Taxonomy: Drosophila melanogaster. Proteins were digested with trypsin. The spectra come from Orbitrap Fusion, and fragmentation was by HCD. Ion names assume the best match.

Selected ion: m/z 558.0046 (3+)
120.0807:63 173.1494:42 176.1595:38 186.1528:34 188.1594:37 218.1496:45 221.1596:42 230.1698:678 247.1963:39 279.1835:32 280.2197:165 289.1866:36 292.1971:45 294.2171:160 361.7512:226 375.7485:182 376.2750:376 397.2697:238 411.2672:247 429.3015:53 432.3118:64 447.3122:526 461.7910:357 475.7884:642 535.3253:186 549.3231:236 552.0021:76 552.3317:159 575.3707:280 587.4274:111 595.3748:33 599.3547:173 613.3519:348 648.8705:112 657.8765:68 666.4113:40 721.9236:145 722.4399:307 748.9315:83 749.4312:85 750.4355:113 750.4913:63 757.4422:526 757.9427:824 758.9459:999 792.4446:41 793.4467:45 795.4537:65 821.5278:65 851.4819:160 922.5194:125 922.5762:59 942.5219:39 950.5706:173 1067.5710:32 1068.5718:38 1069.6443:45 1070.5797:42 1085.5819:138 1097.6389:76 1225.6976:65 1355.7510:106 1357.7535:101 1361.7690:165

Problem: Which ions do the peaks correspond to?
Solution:
376.2750,y1 +K[TMT6plex]
447.3122,y2 +A
575.3707,y3 +Q
722.4399,y4 +F
851.4819,y5 +E
922.5194,y6 +A
1085.5819,y7 +Y
587.4274,b1 +[TMT6plex]-K[TMT6plex]
294.2171,b1(2+)
750.4913,b2 +Y
375.7485,b2(2+)
821.5278,b3 +A
411.2672,b3(2+)
950.5706,b4 +E
475.7884,b4(2+)
1097.6389,b5 +F
549.3231,b5(2+)
1225.6976,b6 +Q
613.3519,b6(2+)
648.8705,b7(2+) +A
429.3015,y2-H2O
1067.5710,y7-H2O
922.5762,a4
1069.6443,a5
552.0021,parent-H2O(3+)
552.3317,parent-NH3(3+)
120.0807,imm F
230.1698,cleaved tag
1068.5718,y7-H2O M+1

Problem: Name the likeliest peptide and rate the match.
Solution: [TMT6plex]-K[TMT6plex]YAEFQAK[TMT6plex]
Estimated confidence: 99%
Competing matches: none close